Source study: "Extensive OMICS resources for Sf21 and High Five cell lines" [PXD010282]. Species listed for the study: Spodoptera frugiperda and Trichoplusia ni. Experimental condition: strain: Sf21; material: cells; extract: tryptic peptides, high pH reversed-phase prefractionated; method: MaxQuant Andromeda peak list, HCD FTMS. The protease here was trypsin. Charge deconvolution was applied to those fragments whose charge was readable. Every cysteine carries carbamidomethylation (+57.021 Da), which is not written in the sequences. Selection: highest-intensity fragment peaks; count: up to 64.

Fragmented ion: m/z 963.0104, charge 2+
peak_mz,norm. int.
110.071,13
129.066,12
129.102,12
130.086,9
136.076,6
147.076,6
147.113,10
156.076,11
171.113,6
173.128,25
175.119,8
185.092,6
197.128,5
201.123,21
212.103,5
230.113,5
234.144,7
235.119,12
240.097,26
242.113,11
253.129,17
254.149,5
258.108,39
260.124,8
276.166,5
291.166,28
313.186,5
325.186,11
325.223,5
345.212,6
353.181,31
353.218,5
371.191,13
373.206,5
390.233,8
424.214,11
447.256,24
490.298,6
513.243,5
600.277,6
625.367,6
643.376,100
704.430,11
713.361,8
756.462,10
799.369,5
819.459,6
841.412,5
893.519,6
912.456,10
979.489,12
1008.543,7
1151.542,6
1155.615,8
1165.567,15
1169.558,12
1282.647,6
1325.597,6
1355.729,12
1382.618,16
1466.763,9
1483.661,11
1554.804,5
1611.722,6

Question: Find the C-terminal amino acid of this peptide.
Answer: Lysine (K).

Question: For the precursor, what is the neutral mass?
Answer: Evaluating 2 × (m/z − 1.00728) gives 1924.006 Da.

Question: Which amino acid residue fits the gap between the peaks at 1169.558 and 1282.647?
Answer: The gap amounts to 113.089; the matching residue is leucine or isoleucine (L/I) at residue mass 113.084.

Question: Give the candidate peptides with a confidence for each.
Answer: EQLAQSLFDHIPVGVGSK [99%]

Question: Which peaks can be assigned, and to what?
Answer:
  147.113 y1
  234.144 y2
  291.166 y3
  390.233 y4
  447.256 y5
  643.376 y7
  756.462 y8
  893.519 y9
  1008.543 y10
  1155.615 y11
  1355.729 y13
  258.108 b2
  371.191 b3
  1169.558 b10
  1282.647 b11
  129.102 y1-H2O
  130.086 y1-NH3
  373.206 y4-NH3
  625.367 y7-H2O
  1466.763 y14-NH3
  240.097 b2-H2O
  353.181 b3-H2O
  424.214 b4-H2O
  1151.542 b10-H2O
  230.113 a2
  173.128 internal-SL-CO
  197.128 internal-PV
  201.123 internal-SL
  254.149 internal-PVG
  313.186 internal-QLA
  353.218 internal-PVGV
  513.243 internal-LFDH
  110.071 imm H

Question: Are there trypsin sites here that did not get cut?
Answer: Missed sites: 0.